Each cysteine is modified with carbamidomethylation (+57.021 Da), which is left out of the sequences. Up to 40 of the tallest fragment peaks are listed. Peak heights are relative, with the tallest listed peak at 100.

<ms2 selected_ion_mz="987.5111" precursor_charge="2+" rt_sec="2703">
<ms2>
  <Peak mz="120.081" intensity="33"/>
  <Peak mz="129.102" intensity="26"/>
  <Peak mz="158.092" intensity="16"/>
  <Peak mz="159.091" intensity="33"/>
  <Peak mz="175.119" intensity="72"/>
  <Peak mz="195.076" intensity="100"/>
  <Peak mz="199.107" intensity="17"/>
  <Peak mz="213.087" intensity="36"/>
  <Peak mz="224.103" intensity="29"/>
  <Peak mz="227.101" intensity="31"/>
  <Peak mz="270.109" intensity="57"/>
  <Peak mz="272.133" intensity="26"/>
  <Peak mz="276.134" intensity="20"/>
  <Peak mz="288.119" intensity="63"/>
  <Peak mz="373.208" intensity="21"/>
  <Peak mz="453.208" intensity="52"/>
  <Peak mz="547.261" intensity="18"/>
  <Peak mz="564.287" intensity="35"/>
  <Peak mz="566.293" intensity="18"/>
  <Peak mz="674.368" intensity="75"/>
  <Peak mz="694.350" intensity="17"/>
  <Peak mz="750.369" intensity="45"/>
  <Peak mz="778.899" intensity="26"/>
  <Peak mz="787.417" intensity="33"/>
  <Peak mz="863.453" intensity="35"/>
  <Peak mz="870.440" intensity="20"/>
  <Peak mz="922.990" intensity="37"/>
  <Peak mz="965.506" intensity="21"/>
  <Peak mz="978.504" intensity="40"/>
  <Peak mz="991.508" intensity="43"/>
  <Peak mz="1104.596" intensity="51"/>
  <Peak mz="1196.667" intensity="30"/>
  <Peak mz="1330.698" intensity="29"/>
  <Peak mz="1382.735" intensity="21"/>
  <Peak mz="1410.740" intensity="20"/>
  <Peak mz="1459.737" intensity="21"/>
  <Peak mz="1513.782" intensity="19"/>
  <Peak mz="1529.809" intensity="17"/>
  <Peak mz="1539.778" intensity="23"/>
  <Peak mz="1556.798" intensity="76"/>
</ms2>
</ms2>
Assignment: ETGLPESRIQLWFQNR
Match probability: 0.99
PTMs: none | Chemical formula: C88H136N26O26 | Matched intensity: 73% | Backbone bonds with an ion: 10 of 15
Assigned peaks:
y12-NH3+	1556.798
y10++	674.368
y1+	175.119
b3+	288.119
b3-H2O+	270.109
y8+	1104.596
y5+	750.369
y7+	991.508
precursor-H2O++	978.504
y15++	922.990
b2-H2O+	213.087
y4+	564.287
y6+	863.453
immonium W	159.091
immonium F	120.081
y12++	787.417
internal-PE	227.101
y10-NH3+	1330.698
y2-NH3+	272.133
y12-NH3++	778.899
b9-H2O+	965.506
y11-NH3+	1459.737
a12+	1382.735
internal-FQ	276.134
b12+	1410.740
y4-NH3+	547.261
internal-PE-CO	199.107
y1-NH3+	158.092

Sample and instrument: Conditions of this sample: run type: standard. Fragmentation mode: HCD. The sample consists of synthetic peptides.